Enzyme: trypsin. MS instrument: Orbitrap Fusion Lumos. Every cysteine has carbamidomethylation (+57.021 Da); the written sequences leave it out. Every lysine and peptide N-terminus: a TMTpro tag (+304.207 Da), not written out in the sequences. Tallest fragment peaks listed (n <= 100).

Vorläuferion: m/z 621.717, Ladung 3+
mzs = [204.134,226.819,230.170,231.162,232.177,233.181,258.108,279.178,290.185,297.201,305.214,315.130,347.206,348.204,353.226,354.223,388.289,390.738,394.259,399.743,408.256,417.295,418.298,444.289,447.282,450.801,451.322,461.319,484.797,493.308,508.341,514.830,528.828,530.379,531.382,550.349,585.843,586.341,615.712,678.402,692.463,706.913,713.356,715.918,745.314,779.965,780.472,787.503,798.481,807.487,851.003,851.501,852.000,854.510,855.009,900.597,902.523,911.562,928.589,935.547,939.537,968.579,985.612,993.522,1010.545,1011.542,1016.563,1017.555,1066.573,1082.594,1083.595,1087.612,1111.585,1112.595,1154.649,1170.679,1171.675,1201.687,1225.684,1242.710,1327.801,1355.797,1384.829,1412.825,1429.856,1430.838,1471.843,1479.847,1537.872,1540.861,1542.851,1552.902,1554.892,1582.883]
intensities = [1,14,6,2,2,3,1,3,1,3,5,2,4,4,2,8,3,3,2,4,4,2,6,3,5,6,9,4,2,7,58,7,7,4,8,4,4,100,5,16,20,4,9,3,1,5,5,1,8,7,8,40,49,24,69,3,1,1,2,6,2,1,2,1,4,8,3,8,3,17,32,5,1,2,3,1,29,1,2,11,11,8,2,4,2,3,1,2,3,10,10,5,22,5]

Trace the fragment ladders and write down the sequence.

A neutral mass of 1862.129 Da follows from the precursor at m/z 621.717 with charge 3+.

The y-ion series, read from the C-terminus, with a start of 19.018 (water plus a proton):
y1 451.322: +432.304 = K(+304.21)
y2 508.341: +57.019 = G
y4 692.463: +184.122 = a gap that could be A + L/I
y5 807.487: +115.024 = D
y 935.547: +128.060 = a gap that could be Q, or A + G
Step from the final y ion to the whole peptide (MH+): 927.59 = a gap (residues unknown)

b series, reading in from the N-terminus, initial value a proton (1.007):
b1 461.319: +460.312 = R with the terminal +304.21
b 928.589: +467.270 = a gap (residues unknown)
b 985.612: +57.023 = G
b 1171.675: +186.063 = a gap that could be W, or A + D, or E + G
b 1242.710: +71.035 = A
b 1355.797: +113.087 = L/I
b 1412.825: +57.028 = G
From: last b ion; to: whole peptide (MH+ - H2O); difference: 432.30 = K(+304.21)

Across the two ladders, b 985.612 to the complement of y 807.487: 71.04 = A

Reading, N- to C-terminus: R[467.270]GADALGK (unresolved stretches are given as masses). Read L as L or I.

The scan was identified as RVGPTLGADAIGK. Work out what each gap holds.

- VGPTL: calculated 467.274, observed 467.270
The whole peptide comes to 1862.123 Da, against 1862.129 measured.

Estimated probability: 99%
Assigned peaks:
* 586.341 = b9++
* 508.341 = y2
* 1171.675 = b9
* 692.463 = y4
* 678.402 = b11++
* 1327.801 = a11
* 1242.710 = b10
* 451.322 = y1
* 798.481 = b5-NH3
* 1355.797 = b11
* 528.828 = b8++
* 807.487 = y5
* 493.308 = b7++
* 935.547 = y7
* 305.214 = whole tag
* 615.712 = precursor-H2O+++
* 706.913 = b12++
* 408.256 = b5++
* 461.319 = b1
* 399.743 = b5-NH3++
* 1412.825 = b12
* 900.597 = a6
* 1154.649 = b9-NH3
* 985.612 = b7
* 484.797 = b7-NH3++
* 315.130 = internal-GADA
* 231.162 = b1++
* 1225.684 = b10-NH3
* 1384.829 = a12
* 928.589 = b6
* 968.579 = b7-NH3
* 911.562 = b6-NH3
* 258.108 = internal-ADA